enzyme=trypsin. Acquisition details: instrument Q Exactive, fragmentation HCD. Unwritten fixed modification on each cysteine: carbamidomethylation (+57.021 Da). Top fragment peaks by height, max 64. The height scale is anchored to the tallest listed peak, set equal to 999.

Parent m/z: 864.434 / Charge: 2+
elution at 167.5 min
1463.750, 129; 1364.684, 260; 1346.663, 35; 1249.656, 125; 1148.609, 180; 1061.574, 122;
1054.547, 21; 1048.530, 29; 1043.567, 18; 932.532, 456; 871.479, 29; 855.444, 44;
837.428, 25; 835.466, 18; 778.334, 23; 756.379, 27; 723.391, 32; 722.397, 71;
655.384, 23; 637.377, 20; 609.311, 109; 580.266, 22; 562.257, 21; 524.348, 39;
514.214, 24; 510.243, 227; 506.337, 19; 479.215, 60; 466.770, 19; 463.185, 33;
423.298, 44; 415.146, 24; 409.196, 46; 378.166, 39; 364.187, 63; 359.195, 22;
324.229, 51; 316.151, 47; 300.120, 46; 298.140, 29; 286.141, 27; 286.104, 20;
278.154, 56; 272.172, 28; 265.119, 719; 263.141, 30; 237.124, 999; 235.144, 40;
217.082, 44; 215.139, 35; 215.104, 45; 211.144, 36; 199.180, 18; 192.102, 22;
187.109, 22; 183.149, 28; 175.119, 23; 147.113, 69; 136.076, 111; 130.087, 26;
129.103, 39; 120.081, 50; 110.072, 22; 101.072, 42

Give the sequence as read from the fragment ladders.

The uncharged mass of the precursor at m/z 864.434 (2+) is 1726.853 Da.

We read the y series from the C-terminus, starting from water plus a proton (19.018):
y1 147.113: +128.095 = K
y2 278.154: +131.041 = M
y3 409.196: +131.042 = M
y4 510.243: +101.047 = T
y5 609.311: +99.068 = V
y6 722.397: +113.086 = L/I
y8 932.532: +210.135 = a gap consistent with L/I + P
y9 1061.574: +129.042 = E
y10 1148.609: +87.035 = S
y11 1249.656: +101.047 = T
y12 1364.684: +115.028 = D
y13 1463.750: +99.066 = V
The gap from the last y ion to the whole peptide (MH+) is 264.11, which corresponds to a gap consistent with T + Y

Beginning at a proton (1.007), read the b ions from the N-terminus:
b2 265.119: +264.112 = a gap consistent with T + Y
b3 364.187: +99.068 = V
b4 479.215: +115.028 = D
b5 580.266: +101.051 = T

Reading, N- to C-terminus: <264.112>VDTSE<210.135>LVTMMK (unresolved stretches are given as masses). L = Leu or Ile.

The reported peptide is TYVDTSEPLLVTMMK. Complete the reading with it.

264.112 = TY (calculated 264.111)
210.135 = PL (calculated 210.137)
The peptide's calculated mass is 1726.852 Da.

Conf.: 0.99
Peak assignments: 147.113 -> y1 | 278.154 -> y2 | 409.196 -> y3 | 510.243 -> y4 | 609.311 -> y5 | 722.397 -> y6 | 932.532 -> y8 | 466.770 -> y8^2 | 1061.574 -> y9 | 1148.609 -> y10 | 1249.656 -> y11 | 1364.684 -> y12 | 1463.750 -> y13 | 265.119 -> b2 | 364.187 -> b3 | 479.215 -> b4 | 580.266 -> b5 | 129.103 -> y1-H2O | 130.087 -> y1-NH3 | 1043.567 -> y9-H2O | 1346.663 -> y12-H2O | 562.257 -> b5-H2O | 778.334 -> b7-H2O | 237.124 -> a2 | 183.149 -> internal PL-CO | 187.109 -> internal VD-CO | 211.144 -> internal PL | 215.104 -> internal VD | 217.082 -> internal DT | 235.144 -> internal YV-CO | 263.141 -> internal YV | 298.140 -> internal VDT-H2O | 316.151 -> internal VDT | 324.229 -> internal PLL | 378.166 -> internal YVD | 423.298 -> internal PLLV | 524.348 -> internal PLLVT | 655.384 -> internal PLLVTM | 136.076 -> imm Y